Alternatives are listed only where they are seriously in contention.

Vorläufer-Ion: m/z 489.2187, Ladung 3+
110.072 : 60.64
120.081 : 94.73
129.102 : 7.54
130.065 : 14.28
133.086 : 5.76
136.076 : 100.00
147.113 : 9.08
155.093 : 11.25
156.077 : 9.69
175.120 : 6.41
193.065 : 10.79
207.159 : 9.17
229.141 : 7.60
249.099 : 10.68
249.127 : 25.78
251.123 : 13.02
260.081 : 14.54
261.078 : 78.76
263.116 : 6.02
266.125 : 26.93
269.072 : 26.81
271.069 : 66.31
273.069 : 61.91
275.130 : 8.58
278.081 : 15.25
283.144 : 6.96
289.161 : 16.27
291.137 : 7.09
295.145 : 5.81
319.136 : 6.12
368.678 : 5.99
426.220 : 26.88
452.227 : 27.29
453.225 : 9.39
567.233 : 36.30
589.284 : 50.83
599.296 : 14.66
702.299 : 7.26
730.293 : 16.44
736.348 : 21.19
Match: HQWDYFYNRH - confident
Formula: C69H84N20O17; Calculated mass: 1464.6323 Da; Backbone bonds with an ion: 6 of 9; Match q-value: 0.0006; Stretches of unproven order: H1-Q2, W3-D4, N8-R9
Peaks accounted for:
156.077,y1+ +H
426.220,y3+ +NR
589.284,y4+ +Y
295.145,y4++
736.348,y5+ +F
368.678,y5++
266.125,b2+ +HQ
567.233,b4+ +WD
730.293,b5+ +Y
249.099,b2-NH3+
702.299,a5+
110.072,immonium H
120.081,immonium F
136.076,immonium Y

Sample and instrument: Metaproteomics of free-living bacterioplankton (0.2–3 µm) during a North Sea spring phytoplankton bloom, sampled at 7 am and 9 pm on three consecutive days to resolve semi-diurnal changes, plus single morning samples six days before and four days after to capture longer-term changes. Each filter was analysed in replicate by gel fractionation LC-MS/MS. Sample conditions: organism: bacterioplankton community (unclassified bacteria); material: seawater, 0.2-3 µm filter fraction (free-living bacteria); setting: coastal North Sea, 1 m depth, spring phytoplankton bloom; time: sampling day 7; time of day: 9 pm (late); fraction: gel slice 20. Proteins were subjected to digestion with trypsin. Fragment spectra were generated by HCD and measured on Q Exactive.